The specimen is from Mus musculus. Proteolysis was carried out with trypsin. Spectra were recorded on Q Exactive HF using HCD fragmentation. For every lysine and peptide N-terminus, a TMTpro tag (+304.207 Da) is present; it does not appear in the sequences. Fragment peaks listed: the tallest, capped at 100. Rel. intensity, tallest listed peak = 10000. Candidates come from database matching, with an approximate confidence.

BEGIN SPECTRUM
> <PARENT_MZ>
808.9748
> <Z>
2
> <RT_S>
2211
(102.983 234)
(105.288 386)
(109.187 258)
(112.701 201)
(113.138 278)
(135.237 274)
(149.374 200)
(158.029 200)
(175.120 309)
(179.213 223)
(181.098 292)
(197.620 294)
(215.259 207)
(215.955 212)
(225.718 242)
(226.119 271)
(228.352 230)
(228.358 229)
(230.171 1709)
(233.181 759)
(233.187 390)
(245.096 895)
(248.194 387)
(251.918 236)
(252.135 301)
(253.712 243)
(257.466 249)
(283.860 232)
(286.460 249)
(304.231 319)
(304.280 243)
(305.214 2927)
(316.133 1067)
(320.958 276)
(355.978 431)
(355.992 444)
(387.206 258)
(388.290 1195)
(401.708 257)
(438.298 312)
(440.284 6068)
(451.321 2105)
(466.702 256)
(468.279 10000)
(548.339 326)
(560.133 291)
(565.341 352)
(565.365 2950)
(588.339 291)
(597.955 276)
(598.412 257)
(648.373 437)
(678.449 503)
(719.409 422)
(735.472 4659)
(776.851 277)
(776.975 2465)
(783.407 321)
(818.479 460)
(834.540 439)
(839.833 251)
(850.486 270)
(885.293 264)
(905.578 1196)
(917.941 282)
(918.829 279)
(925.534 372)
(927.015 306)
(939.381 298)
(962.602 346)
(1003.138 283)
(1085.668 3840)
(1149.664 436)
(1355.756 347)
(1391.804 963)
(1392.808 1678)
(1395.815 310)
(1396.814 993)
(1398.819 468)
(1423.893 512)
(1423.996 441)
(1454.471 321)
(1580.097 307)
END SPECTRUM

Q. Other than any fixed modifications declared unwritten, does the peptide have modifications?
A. Yes, the peptide bears oxidation on M3.

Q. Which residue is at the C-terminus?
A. K = lysine.

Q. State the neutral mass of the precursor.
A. Subtract 1.00728 from the m/z and multiply the result by 2: 1615.935 Da.

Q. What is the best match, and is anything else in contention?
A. YPM[Oxidation]AVGLNK
How sure: almost certain, 99%

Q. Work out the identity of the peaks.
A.
245.096,int. PM[Oxidation]
305.214,intact tag
316.133,int. PM[Oxidation]A
440.284,a_1
451.321,y_1
468.279,b_1
548.339,y_2-17
565.365,y_2
648.373,b_3-64
678.449,y_3
719.409,b_4-64
735.472,y_4
776.975,parent-64^2+
783.407,b_4
818.479,b_5-64
834.540,y_5
905.578,y_6
1085.668,y_8-64
1149.664,y_8

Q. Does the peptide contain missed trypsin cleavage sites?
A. The peptide contains none.

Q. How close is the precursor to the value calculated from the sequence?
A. By calculation the m/z is 808.9699, which means an error of +6.0 ppm.

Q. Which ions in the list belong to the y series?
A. y1, y2, y3, y4, y5, y6 and y8.

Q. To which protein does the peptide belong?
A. Large ribosomal subunit protein eL36 (Rpl36, P47964), residues 5 to 13.